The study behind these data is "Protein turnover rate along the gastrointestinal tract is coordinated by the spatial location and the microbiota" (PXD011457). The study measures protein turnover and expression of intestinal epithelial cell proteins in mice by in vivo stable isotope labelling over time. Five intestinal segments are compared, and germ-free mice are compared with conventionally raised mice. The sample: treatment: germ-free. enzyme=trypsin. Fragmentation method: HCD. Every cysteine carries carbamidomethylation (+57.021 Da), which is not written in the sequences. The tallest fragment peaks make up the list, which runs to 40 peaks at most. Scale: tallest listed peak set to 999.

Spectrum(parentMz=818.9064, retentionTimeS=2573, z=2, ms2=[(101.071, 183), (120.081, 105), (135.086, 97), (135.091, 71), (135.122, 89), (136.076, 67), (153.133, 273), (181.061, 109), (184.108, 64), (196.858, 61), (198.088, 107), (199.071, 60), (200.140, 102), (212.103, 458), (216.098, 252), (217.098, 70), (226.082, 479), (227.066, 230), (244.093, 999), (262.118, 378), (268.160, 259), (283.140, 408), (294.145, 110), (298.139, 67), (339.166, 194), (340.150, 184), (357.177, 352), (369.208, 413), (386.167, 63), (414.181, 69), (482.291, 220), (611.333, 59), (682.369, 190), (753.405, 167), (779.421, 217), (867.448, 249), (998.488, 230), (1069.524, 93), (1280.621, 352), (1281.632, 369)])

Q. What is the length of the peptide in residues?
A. Number of residues: 15.

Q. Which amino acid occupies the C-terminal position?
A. Lysine, symbol K.

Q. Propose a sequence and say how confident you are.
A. QDLPNAMNAAEITDK(+6.02), probability 90%

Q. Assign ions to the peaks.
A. a1 (101.071) | y1-H2O (135.122) | y1 (153.133) | int. PN-CO (184.108) | int. PN (212.103) | a2 (216.098) | b2-H2O (226.082) | b2-NH3 (227.066) | b2 (244.093) | y2 (268.160) | int. PNA (283.140) | b3-H2O (339.166) | b3-NH3 (340.150) | b3 (357.177) | y3 (369.208) | int. NAAE (386.167) | int. PNAM (414.181) | y4 (482.291) | y5 (611.333) | y6 (682.369) | y7 (753.405) | y8 (867.448) | y9 (998.488) | y10 (1069.524) | y12 (1280.621) | y12 iso1 (1281.632)

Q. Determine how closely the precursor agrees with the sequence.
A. Theoretical m/z 818.9008; mass error +6.9 ppm.